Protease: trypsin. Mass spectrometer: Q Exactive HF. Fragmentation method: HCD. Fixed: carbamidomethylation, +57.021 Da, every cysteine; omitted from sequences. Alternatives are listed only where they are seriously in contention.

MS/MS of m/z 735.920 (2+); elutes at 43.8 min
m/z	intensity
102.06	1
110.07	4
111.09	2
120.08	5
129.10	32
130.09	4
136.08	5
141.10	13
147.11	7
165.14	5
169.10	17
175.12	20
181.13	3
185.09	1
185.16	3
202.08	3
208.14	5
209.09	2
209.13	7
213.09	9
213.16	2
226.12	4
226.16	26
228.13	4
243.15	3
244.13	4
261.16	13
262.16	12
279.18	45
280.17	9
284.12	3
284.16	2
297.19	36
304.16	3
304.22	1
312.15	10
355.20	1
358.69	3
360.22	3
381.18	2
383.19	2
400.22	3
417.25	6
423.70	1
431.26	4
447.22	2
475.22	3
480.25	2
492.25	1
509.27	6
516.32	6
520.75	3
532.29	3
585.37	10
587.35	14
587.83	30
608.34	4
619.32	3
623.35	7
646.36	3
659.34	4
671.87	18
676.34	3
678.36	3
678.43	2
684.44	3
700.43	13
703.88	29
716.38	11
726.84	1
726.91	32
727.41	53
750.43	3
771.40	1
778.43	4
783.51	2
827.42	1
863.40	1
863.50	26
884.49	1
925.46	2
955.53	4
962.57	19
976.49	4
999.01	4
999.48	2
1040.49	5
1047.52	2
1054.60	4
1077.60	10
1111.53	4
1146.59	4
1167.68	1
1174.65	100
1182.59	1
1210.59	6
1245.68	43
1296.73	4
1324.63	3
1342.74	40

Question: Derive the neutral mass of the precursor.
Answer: M = (m/z − 1.00728) × 2 = 1469.825 Da.

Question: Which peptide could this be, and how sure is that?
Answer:
* KPAPDVYLAVLER - 99%

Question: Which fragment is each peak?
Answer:
175.12 y1+ +R
304.16 y2+ +E
417.25 y3+ +L
516.32 y4+ +V
587.35 y5+ +A
700.43 y6+ +L
863.50 y7+ +Y
962.57 y8+ +V
1077.60 y9+ +D
1174.65 y10+ +P
587.83 y10++
1245.68 y11+ +A
623.35 y11++
1342.74 y12+ +P
671.87 y12++
226.16 b2+ +KP
297.19 b3+ +A
509.27 b5+ +PD
608.34 b6+ +V
771.40 b7+ +Y
884.49 b8+ +L
955.53 b9+ +A
1054.60 b10+ +V
1167.68 b11+ +L
1296.73 b12+ +E
400.22 y3-NH3+
208.14 b2-H2O+
209.13 b2-NH3+
279.18 b3-H2O+
280.17 b3-NH3+
492.25 b5-NH3+
726.91 precursor-H2O++
727.41 precursor-NH3++
141.10 internal PA-CO
169.10 internal PA
185.09 internal PD-CO
185.16 internal VL-CO
213.09 internal PD
213.16 internal VL
284.12 internal APD
312.15 internal PDV
381.18 internal PAPD
383.19 internal APDV
475.22 internal PDVY
480.25 internal PAPDV
659.34 internal PDVYLA
102.06 imm E
136.08 imm Y
Likely also present: DRFLFVM(+15.99)DAVNK (2+, m/z 735.88): y1+ 147.11, y2+ 261.16, y3+ 360.22, y4+ 431.26, b4+ 532.29, b6+ 778.43, b7+ 925.46, b8+ 1040.49, b9+ 1111.53, b10+ 1210.59, b11+ 1324.63